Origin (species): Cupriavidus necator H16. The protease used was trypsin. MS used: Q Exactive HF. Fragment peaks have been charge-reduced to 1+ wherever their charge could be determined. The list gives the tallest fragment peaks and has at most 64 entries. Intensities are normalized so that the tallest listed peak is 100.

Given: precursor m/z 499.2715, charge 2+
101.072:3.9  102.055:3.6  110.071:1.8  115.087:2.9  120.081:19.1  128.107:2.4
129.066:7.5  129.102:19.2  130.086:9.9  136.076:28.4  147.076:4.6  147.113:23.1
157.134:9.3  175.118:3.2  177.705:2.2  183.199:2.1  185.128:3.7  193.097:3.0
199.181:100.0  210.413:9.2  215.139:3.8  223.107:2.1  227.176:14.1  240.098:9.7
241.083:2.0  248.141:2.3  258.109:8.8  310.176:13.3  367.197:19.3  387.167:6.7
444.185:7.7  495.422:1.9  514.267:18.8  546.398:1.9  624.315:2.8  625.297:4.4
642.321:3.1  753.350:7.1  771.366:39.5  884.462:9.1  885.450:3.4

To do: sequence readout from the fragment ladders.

A neutral mass of 996.528 Da follows from the precursor at m/z 499.2715 with charge 2+.

The y-ion series, read from the C-terminus, with a start of 19.018 (water plus a proton):
y1 147.113: +128.095 = K
y2 310.176: +163.063 = Y
y3 367.197: +57.021 = G
y4 514.267: +147.070 = F
y5 642.321: +128.054 = Q
y6 771.366: +129.045 = E
Gap from the last y ion to MH+: 226.17 = a gap consistent with L/I + L/I

Result: [226.17]EQFGYK, incomplete where a mass is shown.

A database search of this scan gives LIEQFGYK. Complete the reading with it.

Gap 226.17 -> LI (226.168)
Peptide mass: 996.528 Da (calculated).

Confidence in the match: very strong
Peak assignments: y1 (147.113); y2 (310.176); y3 (367.197); y4 (514.267); y5 (642.321); y6 (771.366); b2 (227.176); y1-H2O (129.102); y1-NH3 (130.086); y5-NH3 (625.297); y6-H2O (753.350); a2 (199.181); int(EQ-H2O) (240.098); int(EQ) (258.109); imm(Q) (101.072); imm(E) (102.055); imm(F) (120.081); imm(Y) (136.076)